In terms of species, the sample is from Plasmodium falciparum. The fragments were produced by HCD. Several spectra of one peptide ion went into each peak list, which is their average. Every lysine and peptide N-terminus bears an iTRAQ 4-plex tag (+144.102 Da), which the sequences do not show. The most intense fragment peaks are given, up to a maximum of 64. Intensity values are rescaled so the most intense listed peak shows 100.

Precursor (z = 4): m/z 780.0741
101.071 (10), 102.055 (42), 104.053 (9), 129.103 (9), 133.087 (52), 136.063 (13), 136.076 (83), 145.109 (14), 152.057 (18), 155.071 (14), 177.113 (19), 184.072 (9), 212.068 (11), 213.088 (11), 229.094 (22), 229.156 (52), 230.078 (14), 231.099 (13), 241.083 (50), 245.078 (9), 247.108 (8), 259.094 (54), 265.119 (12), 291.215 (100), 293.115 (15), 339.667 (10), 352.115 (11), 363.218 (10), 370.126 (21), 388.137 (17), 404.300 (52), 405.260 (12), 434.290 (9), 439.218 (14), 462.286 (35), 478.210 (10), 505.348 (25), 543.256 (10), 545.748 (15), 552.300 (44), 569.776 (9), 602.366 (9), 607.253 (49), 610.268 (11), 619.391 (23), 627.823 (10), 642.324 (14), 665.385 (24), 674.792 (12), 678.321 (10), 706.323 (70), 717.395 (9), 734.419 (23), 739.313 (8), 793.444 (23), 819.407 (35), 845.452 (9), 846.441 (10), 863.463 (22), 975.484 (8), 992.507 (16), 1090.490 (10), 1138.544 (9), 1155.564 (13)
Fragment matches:
291.215 y1
404.300 y2
505.348 y3
619.391 y4
734.419 y5
863.463 y6
992.507 y7
1155.564 y8
478.210 b3
607.253 b4
706.323 b5
819.407 b6
602.366 y4-NH3
717.395 y5-NH3
845.452 y6-H2O
846.441 y6-NH3
1138.544 y8-NH3
569.776 y8-NH3^2
543.256 b4-CH4SO
642.324 b5-CH4SO
1090.490 b9-H3PO4
678.321 a5
230.078 int DN
231.099 int EE-CO
241.083 int EE-H2O
245.078 int DE
259.094 int EE
265.119 int EY-CO
293.115 int EY
370.126 int EEE-H2O
388.137 int EEE
102.055 immonium E
104.053 immonium M
136.076 immonium Y
145.109 intact tag
What it could be:
* EGM(+15.99)EVLS(+79.97)SDEEEEEEYEEDNTLK (low, 50%)
* EGM(+15.99)EVLSS(+79.97)DEEEEEEYEEDNTLK (low, 50%)
Source protein: Acidic leucine-rich nuclear phosphoprotein 32-related protein (PF14_0257, Q8ILI6) | Position in protein: 168-190 | Organism: Plasmodium falciparum